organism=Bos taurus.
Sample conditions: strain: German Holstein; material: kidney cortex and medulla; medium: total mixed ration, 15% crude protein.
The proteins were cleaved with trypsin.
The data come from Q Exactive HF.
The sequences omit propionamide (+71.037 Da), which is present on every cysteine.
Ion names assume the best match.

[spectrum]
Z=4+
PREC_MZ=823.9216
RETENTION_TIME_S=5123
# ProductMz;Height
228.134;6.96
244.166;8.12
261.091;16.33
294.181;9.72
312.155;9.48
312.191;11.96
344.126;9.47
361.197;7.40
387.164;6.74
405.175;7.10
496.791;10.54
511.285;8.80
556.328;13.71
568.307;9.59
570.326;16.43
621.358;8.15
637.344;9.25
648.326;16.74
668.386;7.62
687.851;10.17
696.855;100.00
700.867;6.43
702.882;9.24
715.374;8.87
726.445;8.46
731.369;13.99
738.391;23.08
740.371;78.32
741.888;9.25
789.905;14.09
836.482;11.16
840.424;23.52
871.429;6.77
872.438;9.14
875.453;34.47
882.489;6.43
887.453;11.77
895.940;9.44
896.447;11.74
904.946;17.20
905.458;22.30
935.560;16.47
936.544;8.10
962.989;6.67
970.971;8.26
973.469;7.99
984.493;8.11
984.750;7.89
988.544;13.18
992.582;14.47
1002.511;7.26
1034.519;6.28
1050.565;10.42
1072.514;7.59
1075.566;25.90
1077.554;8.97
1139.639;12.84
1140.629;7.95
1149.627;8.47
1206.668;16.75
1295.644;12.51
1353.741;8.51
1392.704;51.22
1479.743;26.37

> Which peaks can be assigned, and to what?
ion	m/z
int AVG	228.134
int ME	261.091
int PLT-H2O	294.181
b3	312.155
int PLT	312.191
y2	361.197
int SPGY	405.175
b6-H2O	621.358
y4	637.344
y10(2+)	648.326
y11-H2O(2+)	687.851
y11(2+)	696.855
y12-H2O(2+)	731.369
y5	738.391
y12(2+)	740.371
y13(2+)	789.905
y14(2+)	840.424
y6	875.453
b8	882.489
y15-H2O(2+)	895.940
y15-H2O(2+) M+1	896.447
y15(2+)	904.946
y7	988.544
y18(2+)	1072.514
y8	1075.566
b12	1206.668
y10	1295.644
b13	1353.741
y11	1392.704
y12	1479.743

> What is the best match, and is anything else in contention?
DVPLTIKDPAVGFMETVSPGYSIHTYLWR - secure, 99%

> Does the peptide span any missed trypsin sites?
The number of missed sites is 1: after K7.

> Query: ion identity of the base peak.
m/z 696.855 is assigned as y11(2+), that is, the last 11 residues (PGYSIHTYLWR), charge 2+.